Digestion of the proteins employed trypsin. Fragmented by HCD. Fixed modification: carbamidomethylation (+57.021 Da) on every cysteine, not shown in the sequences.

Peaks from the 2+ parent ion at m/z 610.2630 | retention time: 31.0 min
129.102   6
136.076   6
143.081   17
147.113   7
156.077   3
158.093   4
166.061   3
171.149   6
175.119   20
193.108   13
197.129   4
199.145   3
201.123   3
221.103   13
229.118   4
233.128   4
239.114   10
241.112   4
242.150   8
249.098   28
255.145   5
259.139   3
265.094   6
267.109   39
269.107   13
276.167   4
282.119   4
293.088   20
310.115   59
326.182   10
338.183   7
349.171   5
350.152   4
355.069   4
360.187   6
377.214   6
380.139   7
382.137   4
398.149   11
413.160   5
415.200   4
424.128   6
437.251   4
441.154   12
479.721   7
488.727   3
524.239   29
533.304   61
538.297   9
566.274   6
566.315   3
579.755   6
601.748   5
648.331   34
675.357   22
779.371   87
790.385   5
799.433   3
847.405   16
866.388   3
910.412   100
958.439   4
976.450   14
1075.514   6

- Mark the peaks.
  910.412  y8
779.371  y7
533.304  y5
310.115  b2
648.331  y6
524.239  y9(2+)
175.119  y1
269.107  int HM
441.154  b3
377.214  y3
360.187  y3-17
601.748  p-17(2+)
413.160  a3
241.112  int HM-28
282.119  a2
276.167  y2
158.093  y1-17
259.139  y2-17
201.123  int VT

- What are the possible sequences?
  (+43.01)-EHMMDGVTTR (secure)

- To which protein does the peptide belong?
  Protein kinase C alpha type (PRKCA, P17252), residues 487 to 496.

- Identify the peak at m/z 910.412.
  At m/z 910.412: y8, corresponding to the last 8 residues (MMDGVTTR), charge 1+.

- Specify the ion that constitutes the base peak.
  Ion: y8. m/z: 910.412. Corresponds to the last 8 residues (MMDGVTTR), charge 1+.

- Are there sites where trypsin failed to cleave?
  No missed sites.